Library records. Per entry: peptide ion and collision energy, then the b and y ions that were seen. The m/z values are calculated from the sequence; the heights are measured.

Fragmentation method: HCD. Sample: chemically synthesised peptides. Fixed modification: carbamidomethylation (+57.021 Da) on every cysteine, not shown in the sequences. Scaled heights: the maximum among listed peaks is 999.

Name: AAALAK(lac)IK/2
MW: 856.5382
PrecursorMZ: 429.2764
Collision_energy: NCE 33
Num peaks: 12
143.081 874 b2
147.113 234 y1
214.119 377 b3
260.197 320 y2
322.721 52 y5²⁺
327.203 39 b4
398.240 15 b5
460.313 368 y3
531.350 999 y4
644.434 451 y5
715.471 603 y6
786.508 110 y7

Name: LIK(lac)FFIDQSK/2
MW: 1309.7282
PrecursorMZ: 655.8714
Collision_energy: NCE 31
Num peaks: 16
147.113 401 y1
227.175 242 b2
234.145 185 y2
362.203 431 y3
427.292 629 b3
477.230 627 y4
542.787 16 y8²⁺
574.360 145 b4
590.314 519 y5
599.329 88 y9²⁺
721.428 9 b5
737.383 914 y6
884.451 999 y7
1077.598 7 b8
1084.567 804 y8
1197.651 64 y9

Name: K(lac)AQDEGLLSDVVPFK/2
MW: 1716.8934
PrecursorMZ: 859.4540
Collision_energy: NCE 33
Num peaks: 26
147.113 123 y1
272.160 223 b2
294.181 140 y2
391.234 999 y3
400.219 185 b3
464.243 6 b8²⁺
490.302 153 y4
515.246 88 b4
589.371 51 y5
644.289 28 b5
701.310 18 b6
704.398 41 y6
786.401 10 b14²⁺
791.430 129 y7
814.394 42 b7
904.514 112 y8
927.478 17 b8
1017.598 34 y9
1074.619 135 y10
1129.537 26 b10
1203.662 64 y11
1228.606 16 b11
1318.689 105 y12
1327.674 8 b12
1446.747 51 y13
1517.785 46 y14

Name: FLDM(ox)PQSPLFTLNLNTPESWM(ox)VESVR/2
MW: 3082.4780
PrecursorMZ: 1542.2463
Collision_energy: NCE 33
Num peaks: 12
175.119 648 y1
261.160 393 b2
361.219 220 y3
376.187 885 b3
490.262 356 y4
523.222 350 b4
589.330 246 y5
1009.477 207 y8
1235.573 999 y10
1336.620 315 y11
1450.663 417 y12
1677.790 241 y14

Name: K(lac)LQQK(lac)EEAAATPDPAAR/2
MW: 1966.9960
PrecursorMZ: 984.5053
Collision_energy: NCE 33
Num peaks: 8
175.119 378 y1
314.207 91 b2
414.246 218 y4
570.325 126 b4
798.410 104 y8
1198.570 999 y12
1398.686 400 y13
1651.817 84 b14

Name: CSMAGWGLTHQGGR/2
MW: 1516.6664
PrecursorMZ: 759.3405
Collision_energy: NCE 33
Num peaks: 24
175.119 175 y1
232.140 45 y2
248.070 357 b2
289.162 171 y3
379.110 464 b3
413.220 47 y8²⁺
417.220 180 y4
450.148 54 b4
506.260 62 y9²⁺
507.169 31 b5
534.770 88 y10²⁺
554.279 275 y5
570.289 94 y11²⁺
635.809 60 y12²⁺
655.327 368 y6
679.325 35 y13²⁺
750.270 43 b7
768.411 166 y7
825.433 999 y8
1011.512 300 y9
1068.533 897 y10
1139.570 577 y11
1229.519 43 b11
1270.611 207 y12

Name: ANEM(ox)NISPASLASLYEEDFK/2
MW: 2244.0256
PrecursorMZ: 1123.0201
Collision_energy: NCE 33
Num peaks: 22
147.113 127 y1
186.087 228 b2
294.181 348 y2
315.130 252 b3
409.208 130 y3
462.165 227 b4
538.251 269 y4
576.208 196 b5
667.293 346 y5
689.292 290 b6
830.357 513 y6
943.441 188 y7
1030.473 400 y8
1030.480 400 y18²⁺
1101.510 379 y9
1214.594 141 y10
1301.626 310 y11
1302.599 154 b13
1372.663 78 y12
1469.716 999 y13
1556.748 739 y14
1783.875 57 y16

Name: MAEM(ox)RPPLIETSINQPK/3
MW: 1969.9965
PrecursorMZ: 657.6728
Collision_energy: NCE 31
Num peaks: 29
147.113 999 y1
244.166 565 y2
332.127 88 b3
343.695 56 y6²⁺
366.662 53 b6²⁺
372.224 62 y3
394.219 58 y7²⁺
415.188 350 b7²⁺
471.730 205 b8²⁺
479.163 26 b4
486.267 333 y4
528.272 284 b9²⁺
643.318 74 b11²⁺
668.877 30 y12²⁺
686.383 310 y6
686.834 34 b12²⁺
732.317 93 b6
746.928 36 y13²⁺
787.431 711 y7
800.397 25 b14²⁺
820.445 233 y14²⁺
884.967 298 y15²⁺
916.473 652 y8
920.485 266 y16²⁺
942.454 361 b8
1029.557 153 y9
1055.538 173 b9
1239.694 12 y11
1372.660 14 b12